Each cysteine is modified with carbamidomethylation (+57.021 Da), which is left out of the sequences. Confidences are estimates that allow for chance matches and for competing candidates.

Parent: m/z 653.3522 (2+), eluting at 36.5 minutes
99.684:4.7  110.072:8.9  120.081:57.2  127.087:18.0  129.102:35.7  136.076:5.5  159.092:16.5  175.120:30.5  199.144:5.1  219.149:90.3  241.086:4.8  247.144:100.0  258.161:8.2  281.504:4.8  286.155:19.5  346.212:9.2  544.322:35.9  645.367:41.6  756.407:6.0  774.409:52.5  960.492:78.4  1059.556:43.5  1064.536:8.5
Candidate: FVVWETPSGKR (0.99)
PTMs: none; Calculated mass: 1304.6877 Da; Mass error: +1.6 ppm; Share of listed intensity explained: 86%; Residues the ladder does not order: F1-V2, P7-K10
Explained peaks:
* 120.081 = imm F
* 159.092 = imm W
* 175.120 = y1
* 199.144 = int. VV
* 219.149 = a2
* 247.144 = b2
* 258.161 = int. VW-CO
* 286.155 = int. VW
* 346.212 = b3
* 544.322 = y5
* 645.367 = y6
* 774.409 = y7
* 960.492 = y8
* 1059.556 = y9

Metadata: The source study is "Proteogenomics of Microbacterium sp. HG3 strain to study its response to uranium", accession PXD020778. Species: Microbacterium sp. The sample: strain: HG3. Proteins were digested with trypsin. Acquisition instrument: Q Exactive HF.